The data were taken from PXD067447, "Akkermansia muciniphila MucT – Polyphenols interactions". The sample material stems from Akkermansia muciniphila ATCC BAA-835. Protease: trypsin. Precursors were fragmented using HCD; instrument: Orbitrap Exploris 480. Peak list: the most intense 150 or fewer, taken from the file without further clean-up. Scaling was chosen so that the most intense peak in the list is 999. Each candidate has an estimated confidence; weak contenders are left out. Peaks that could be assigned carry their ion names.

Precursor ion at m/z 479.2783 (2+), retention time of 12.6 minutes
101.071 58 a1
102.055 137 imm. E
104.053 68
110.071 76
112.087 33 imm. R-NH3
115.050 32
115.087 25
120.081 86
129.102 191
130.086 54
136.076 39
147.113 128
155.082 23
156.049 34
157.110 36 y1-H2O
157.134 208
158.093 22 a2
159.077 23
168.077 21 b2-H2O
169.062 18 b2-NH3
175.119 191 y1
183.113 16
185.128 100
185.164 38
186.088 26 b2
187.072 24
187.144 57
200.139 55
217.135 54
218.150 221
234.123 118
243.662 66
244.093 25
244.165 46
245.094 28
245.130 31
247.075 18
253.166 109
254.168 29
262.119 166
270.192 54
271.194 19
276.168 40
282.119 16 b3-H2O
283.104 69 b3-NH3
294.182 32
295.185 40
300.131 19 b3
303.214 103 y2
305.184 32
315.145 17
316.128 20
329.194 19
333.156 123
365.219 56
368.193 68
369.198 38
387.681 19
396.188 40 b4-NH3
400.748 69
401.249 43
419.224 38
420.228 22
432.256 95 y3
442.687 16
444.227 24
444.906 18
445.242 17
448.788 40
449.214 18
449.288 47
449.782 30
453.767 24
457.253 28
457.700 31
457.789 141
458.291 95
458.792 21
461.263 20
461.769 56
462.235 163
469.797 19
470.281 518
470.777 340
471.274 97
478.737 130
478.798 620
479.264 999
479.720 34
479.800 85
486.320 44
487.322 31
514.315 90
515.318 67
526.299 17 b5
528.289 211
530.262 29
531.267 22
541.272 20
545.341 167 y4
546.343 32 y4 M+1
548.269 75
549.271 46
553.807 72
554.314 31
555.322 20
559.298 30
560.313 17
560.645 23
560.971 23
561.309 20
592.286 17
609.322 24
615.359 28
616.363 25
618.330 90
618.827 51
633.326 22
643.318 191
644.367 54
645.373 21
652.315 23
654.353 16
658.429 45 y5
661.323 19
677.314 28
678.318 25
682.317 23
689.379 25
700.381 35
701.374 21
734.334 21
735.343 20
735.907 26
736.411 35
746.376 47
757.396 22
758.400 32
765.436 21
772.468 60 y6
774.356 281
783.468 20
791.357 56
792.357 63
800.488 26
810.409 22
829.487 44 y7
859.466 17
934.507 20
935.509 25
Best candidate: QGNIIEKR
P(correct): 0.99
Mods: none
Formula: C40H72N14O13
Error: +1.8 ppm
Bonds covered: 7 of 7
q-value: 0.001
Protein's organism: Akkermansia muciniphila
Measured neutral mass: 956.542 Da
Cleavage: one end was not made by the enzyme
Stretches of unproven order: none